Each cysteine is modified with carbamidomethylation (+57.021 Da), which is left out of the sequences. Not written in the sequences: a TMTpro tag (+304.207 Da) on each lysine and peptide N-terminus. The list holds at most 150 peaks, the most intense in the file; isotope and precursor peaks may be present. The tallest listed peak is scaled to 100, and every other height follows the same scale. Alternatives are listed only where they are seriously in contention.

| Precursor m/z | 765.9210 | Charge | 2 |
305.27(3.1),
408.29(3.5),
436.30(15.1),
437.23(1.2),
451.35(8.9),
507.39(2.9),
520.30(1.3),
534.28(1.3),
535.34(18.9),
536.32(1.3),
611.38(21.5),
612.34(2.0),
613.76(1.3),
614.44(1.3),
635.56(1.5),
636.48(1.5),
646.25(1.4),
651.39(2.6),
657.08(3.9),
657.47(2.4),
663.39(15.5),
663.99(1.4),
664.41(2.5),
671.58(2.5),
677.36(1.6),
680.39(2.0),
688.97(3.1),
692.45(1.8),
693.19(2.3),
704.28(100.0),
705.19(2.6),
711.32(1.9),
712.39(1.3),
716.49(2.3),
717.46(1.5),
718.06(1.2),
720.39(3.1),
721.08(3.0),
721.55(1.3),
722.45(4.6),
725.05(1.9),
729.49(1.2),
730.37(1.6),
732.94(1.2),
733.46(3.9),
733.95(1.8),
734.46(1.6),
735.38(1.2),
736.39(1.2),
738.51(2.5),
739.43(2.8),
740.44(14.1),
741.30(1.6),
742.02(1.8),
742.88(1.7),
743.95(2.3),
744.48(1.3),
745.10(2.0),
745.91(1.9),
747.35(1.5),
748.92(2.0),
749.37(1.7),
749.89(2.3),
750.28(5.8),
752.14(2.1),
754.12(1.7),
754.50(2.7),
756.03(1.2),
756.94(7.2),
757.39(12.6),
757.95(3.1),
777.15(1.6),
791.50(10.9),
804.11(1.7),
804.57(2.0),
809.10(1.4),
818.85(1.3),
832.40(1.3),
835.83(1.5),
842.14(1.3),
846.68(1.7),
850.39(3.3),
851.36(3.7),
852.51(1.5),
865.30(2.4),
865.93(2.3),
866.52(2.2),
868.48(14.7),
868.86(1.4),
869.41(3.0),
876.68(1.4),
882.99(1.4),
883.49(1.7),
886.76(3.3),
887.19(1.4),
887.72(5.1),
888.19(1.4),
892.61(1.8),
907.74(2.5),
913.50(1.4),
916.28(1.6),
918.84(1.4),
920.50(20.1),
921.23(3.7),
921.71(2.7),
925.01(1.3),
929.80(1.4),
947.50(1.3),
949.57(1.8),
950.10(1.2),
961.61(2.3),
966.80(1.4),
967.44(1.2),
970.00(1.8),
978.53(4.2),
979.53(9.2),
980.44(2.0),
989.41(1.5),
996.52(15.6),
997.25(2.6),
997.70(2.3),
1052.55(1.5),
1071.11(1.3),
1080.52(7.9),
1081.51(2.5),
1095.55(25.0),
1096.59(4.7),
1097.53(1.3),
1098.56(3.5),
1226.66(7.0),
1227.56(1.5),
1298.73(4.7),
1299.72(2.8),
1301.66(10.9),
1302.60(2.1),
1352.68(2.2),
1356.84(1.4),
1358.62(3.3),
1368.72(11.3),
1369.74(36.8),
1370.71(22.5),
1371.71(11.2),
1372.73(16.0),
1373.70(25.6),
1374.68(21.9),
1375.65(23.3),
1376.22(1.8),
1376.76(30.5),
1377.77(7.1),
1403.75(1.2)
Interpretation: MVQQECK, probability 0.99
Mods: only the fixed ones
Chemical formula: C52[13C]14H113N13[15N]4O19S2
Error: +5.4 ppm
Share of listed intensity explained: 31%
Cleavages seen: 6 of 6
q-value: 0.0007
Residues whose order the peaks leave open: none
Fragment matches: 408.29 a(1); 436.30 b(1); 437.23 b(1) isotope; 451.35 y(1); 507.39 a(2); 535.34 b(2); 536.32 b(2) isotope; 611.38 y(2); 612.34 y(2) isotope; 663.39 b(3); 722.45 y(3)-H2O; 740.44 y(3); 741.30 y(3) isotope; 756.94 prec-H2O++; 791.50 b(4); 850.39 y(4)-H2O; 851.36 y(4)-NH3; 852.51 y(4)-NH3 isotope; 868.48 y(4); 920.50 b(5); 978.53 y(5)-H2O; 979.53 y(5)-NH3; 980.44 y(5)-NH3 isotope; 996.52 y(5); 1080.52 b(6); 1081.51 b(6) isotope; 1095.55 y(6); 1096.59 y(6) isotope

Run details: The sample originates from Macaca mulatta. Adult male rhesus macaques consumed daily THC edibles with stepwise dose increases, then stopped THC; each animal served as its own control. Seminal fluid was sampled before THC, at moderate and heavy THC doses, and after discontinuation, and compared by TMT quantitative proteomics. Experimental condition: run type: fraction series; material: seminal fluid; mixed conditions: pre-THC, moderate THC, heavy THC and post-discontinuation samples plus pooled reference. Enzyme used for proteolysis: trypsin. The spectra were recorded on Orbitrap Fusion. MS2 resolution: low (0.5 m/z tolerance).